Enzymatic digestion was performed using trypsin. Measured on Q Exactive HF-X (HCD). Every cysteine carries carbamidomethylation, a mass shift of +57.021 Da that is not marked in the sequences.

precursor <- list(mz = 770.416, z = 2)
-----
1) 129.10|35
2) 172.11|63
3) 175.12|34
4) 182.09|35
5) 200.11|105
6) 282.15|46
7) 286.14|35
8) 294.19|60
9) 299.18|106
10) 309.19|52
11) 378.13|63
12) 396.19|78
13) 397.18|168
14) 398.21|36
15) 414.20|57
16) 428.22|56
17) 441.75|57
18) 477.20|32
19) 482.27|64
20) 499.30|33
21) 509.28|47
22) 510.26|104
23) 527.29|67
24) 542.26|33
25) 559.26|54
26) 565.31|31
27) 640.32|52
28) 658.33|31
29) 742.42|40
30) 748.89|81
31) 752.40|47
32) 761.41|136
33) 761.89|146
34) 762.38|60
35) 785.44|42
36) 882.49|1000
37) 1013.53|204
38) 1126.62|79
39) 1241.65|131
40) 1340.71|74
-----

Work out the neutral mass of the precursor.
The expression (m/z − 1.00728) × 2 evaluates to 1538.817 Da.

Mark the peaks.
172.11,a2
175.12,y1
182.09,b2-H2O
200.11,b2
282.15,b3-NH3
286.14,int AVD
299.18,b3
396.19,b4-H2O
397.18,b4-NH3
414.20,b4
441.75,y9²⁺
509.28,b5-H2O
510.26,b5-NH3
527.29,b5
640.32,b6-H2O
658.33,b6
761.41,precursor-H2O²⁺
761.89,precursor-NH3²⁺
785.44,y8
882.49,y9
1013.53,y10
1126.62,y11
1241.65,y12
1340.71,y13

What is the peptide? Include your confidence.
{"QAVDLMPGGVNSPVR": "90%"}

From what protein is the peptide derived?
Glutamate-1-semialdehyde 2,1-aminomutase (hemL, A0A7Z8CYI1, Carnobacterium divergens), residues 13 to 27.

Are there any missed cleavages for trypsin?
No, none.

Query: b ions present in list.
b2, b3, b4, b5 and b6.